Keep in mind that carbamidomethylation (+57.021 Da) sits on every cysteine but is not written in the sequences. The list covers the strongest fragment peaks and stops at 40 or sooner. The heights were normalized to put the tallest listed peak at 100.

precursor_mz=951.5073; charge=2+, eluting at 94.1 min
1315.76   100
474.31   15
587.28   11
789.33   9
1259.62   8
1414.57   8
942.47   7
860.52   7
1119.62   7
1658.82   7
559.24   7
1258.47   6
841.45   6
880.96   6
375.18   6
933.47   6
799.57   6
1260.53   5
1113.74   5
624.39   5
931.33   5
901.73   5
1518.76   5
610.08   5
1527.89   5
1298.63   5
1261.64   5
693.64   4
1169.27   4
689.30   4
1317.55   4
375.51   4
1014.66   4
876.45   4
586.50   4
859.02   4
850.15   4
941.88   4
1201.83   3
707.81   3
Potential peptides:
1. INFIVPVSTAASAQQMPK 99%
Precursor mass error: -4.2 ppm
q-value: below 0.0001
Protein match: FACT complex subunit (AB1Y20_009890, A0AB34K595)
Location: 569-586
Organism: Prymnesium parvum
Precursor neutral mass: 1901.000 Da
Stretches of unproven order: I1-I4, S8-T9, S12-M16, P17-K18
Matched peaks:
1315.76   100 y13
474.31   15 ?
587.28   11 b5
789.33   9 y7
1259.62   8 ?
1414.57   8 y14
942.47   7 precursor-H2O²⁺
860.52   7 y8
1119.62   7 y11
1658.82   7 b16
559.24   7 a5
1258.47   6 ?
841.45   6 ?
880.96   6 ?
375.18   6 ?
933.47   6 ?
799.57   6 ?
1260.53   5 ?
1113.74   5 b11
624.39   5 ?
931.33   5 y9
901.73   5 ?
1518.76   5 ?
610.08   5 y12²⁺
1527.89   5 ?
1298.63   5 y13-NH3
1261.64   5 ?
693.64   4 ?
1169.27   4 ?
689.30   4 ?
1317.55   4 ?
375.51   4 ?
1014.66   4 ?
876.45   4 ?
586.50   4 ?
859.02   4 ?
850.15   4 ?
941.88   4 ?
1201.83   3 ?
707.81   3 y14²⁺

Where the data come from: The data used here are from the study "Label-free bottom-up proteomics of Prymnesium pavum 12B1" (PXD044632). Derived from Prymnesium parvum. Conditions of this sample: strain: 12B1; material: lyophilized cell pellet; extract: tryptic peptides (urea/SDS lysate). Enzyme: trypsin. Run on Orbitrap Fusion, fragmented with CID. Fragment tolerance: 0.5 m/z.